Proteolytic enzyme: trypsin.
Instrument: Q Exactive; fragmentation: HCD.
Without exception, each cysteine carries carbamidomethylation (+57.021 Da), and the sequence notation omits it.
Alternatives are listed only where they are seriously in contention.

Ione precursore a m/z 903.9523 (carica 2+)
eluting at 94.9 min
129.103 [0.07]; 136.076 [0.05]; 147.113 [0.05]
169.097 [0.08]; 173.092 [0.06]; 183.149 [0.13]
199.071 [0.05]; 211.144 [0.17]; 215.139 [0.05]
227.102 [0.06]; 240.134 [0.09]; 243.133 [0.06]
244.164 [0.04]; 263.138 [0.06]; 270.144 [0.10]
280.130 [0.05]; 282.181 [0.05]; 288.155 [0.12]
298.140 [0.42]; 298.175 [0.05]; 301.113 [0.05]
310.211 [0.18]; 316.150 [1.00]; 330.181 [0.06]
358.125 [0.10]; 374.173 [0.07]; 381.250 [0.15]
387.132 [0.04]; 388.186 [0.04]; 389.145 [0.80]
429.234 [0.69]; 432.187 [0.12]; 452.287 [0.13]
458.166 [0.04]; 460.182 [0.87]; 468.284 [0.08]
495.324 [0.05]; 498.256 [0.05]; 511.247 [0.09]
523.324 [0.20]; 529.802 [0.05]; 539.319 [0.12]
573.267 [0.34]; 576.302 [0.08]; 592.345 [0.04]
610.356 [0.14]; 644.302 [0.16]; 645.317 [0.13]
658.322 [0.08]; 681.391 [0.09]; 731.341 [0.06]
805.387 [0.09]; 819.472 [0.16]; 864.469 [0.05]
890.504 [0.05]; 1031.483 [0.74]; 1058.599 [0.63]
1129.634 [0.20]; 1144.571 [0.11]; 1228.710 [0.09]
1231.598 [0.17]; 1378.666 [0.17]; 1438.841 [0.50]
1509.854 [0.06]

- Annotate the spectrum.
  316.150 b3; 1031.483 y8; 429.234 b4; 298.140 b3-18; 1231.598 y10; 1378.666 y11; 645.317 b6-18; 288.155 a3; 1144.571 y9; 511.247 y4; 805.387 y6; 658.322 y5; 576.302 b5; 129.103 y1-18; 374.173 int PEF; 136.076 imm Y; 199.071 b2-18; 147.113 y1; 298.175 int SLP

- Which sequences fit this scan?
  [Acetyl]-SSVLFSLPEFFNSYK
Match confidence: 99%

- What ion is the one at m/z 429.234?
  At m/z 429.234 the ion is b4, which denotes the first 4 residues (SSVL), charge 1+.

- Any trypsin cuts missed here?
  None were missed.

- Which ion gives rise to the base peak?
  The signal at m/z 316.150 corresponds to b3, namely the first 3 residues (SSV), charge 1+.

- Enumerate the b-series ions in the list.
  b3, b4 and b5.